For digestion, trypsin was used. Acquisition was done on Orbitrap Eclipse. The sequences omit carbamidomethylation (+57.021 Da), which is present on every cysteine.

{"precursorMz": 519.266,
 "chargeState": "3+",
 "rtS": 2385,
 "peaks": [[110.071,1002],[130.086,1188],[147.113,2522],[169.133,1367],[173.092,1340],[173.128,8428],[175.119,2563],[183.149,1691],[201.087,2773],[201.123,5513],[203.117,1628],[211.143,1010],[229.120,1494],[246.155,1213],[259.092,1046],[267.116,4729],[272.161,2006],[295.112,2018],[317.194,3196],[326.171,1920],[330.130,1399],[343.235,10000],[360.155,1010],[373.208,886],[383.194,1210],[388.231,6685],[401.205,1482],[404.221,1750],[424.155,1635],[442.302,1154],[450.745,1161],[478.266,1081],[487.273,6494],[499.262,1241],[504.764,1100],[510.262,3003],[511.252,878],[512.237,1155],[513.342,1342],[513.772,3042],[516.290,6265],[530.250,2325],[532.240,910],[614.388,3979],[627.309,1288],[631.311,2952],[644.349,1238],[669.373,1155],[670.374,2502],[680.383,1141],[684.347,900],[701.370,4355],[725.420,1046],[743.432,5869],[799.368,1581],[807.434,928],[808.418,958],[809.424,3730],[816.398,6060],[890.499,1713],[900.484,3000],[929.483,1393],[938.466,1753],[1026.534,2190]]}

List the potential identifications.
* SLAEEPLDGQQAAAR: good, 90%

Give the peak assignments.
173.09: AE-28 internal
173.13: a2
175.12: y1
183.15: PL-28 internal
201.09: AE internal
201.12: b2
211.14: PL internal
229.12: LD internal
246.16: y2
259.09: EE internal
272.16: b3
317.19: y3
326.17: PLD internal
330.13: AEE internal
373.21: a4
383.19: b4-18
388.23: y4
401.21: b4
499.26: y5-17
504.76: y10-18^2
511.25: PLDGQ internal
512.24: b5-18
513.77: y10^2
516.29: y5
530.25: b5
644.35: y6
684.35: y7-17
701.37: y7
799.37: y8-17
816.40: y8
929.48: y9
1026.53: y10
Further peaks fit a co-eluting peptide: M[Oxidation]FETAVPVK [z=2] - y1 147.11, b2 295.11, y3 343.24, b3 424.16, y4 442.30, y5 513.34, y6 614.39, y7 743.43, y8 890.50